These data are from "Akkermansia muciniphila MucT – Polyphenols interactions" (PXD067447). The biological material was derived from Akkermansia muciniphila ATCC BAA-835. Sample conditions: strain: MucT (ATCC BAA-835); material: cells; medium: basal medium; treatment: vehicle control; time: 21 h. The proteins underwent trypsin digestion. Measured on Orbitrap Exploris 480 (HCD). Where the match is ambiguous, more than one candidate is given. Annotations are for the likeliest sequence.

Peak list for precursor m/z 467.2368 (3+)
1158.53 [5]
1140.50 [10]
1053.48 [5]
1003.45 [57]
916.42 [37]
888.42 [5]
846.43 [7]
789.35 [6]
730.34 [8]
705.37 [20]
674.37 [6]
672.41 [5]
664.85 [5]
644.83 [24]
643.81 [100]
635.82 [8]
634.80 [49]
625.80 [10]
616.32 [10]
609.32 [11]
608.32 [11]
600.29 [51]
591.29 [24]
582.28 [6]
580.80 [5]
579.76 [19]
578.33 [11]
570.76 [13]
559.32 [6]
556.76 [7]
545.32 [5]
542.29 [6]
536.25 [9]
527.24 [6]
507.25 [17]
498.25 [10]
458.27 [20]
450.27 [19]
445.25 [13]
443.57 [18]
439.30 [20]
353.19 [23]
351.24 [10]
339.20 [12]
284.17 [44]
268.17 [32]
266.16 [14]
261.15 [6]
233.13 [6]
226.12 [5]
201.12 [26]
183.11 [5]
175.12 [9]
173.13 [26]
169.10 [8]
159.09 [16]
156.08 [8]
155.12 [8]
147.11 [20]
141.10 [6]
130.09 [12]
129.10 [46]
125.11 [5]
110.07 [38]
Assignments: 643.81: y10^2; 600.29: y9^2; 634.80: y10-H2O^2; 129.10: y1-H2O; 284.17: y2; 110.07: immonium H; 201.12: b2; 173.13: a2; 591.29: y9-H2O^2; 147.11: y1; 507.25: y8^2; 159.09: immonium W; 266.16: y2-H2O; 130.09: y1-NH3; 498.25: y8-H2O^2; 183.11: b2-H2O
Best hit: LSWTREEVDHK
Match probability: 0.99
Modifications: none | Theoretical neutral mass: 1398.6892 Da | Precursor error: -0.4 ppm | Explained intensity: 47% | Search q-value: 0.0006 | Protein match: Glutamate dehydrogenase (Amuc_2051, B2UP90) | Precursor neutral mass: 1398.689 Da | Order not shown by the fragments: T4-D9